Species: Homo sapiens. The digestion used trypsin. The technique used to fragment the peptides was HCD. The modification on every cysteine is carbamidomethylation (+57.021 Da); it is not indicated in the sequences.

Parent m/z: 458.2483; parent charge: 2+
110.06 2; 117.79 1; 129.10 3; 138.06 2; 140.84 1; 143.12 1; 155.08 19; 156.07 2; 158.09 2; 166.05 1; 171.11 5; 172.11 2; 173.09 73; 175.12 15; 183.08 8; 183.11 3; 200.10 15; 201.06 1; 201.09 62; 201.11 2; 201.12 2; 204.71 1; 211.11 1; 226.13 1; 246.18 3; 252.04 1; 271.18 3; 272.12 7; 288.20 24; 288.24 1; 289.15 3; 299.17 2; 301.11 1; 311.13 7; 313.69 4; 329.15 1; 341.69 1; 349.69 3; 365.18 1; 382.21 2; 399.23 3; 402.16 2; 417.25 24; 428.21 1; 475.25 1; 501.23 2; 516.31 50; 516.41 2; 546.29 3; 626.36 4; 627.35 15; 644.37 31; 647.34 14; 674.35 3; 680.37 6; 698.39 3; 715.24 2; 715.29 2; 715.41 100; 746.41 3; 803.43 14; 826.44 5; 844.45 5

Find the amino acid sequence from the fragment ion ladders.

Precursor m/z 458.2483 at 2+ works out to 914.482 Da neutral mass.

Stepping through the y ions from the C-terminus, beginning from water plus a proton (19.018):
y1 175.12: +156.10 = R
y2 288.20: +113.08 = L/I
y3 417.25: +129.05 = E
y4 516.31: +99.06 = V
y5 644.37: +128.06 = Q
y6 715.41: +71.04 = A
y7 844.45: +129.04 = E
Last y ion to whole peptide (MH+): 71.04 = A

Reading from the N-terminal end, the b series starts at a proton (1.007):
b2 201.09: +200.08 = a gap that fits A + E (order open)
b3 272.12: +71.03 = A

The match is AEAQVELR (calculated mass 914.482 Da). These steps cannot tell L from I.

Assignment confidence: secure, 99%
Interpreted peaks: y1-17 158.09, internal AQ-28 172.11, a2 173.09, y1 175.12, b2-18 183.08, internal AQ 200.10, b2 201.09, y2-17 271.18, b3 272.12, y2 288.20, internal AQV 299.17, internal EAQ-18 311.13, y5-18^2 313.69, internal EAQ 329.15, y6-17^2 349.69, y3-18 399.23, y3 417.25, internal EAQV 428.21, y4 516.31, y5-18 626.36, y5-17 627.35, y5 644.37, y6-17 698.39, y6 715.41, y7-18 826.44, y7 844.45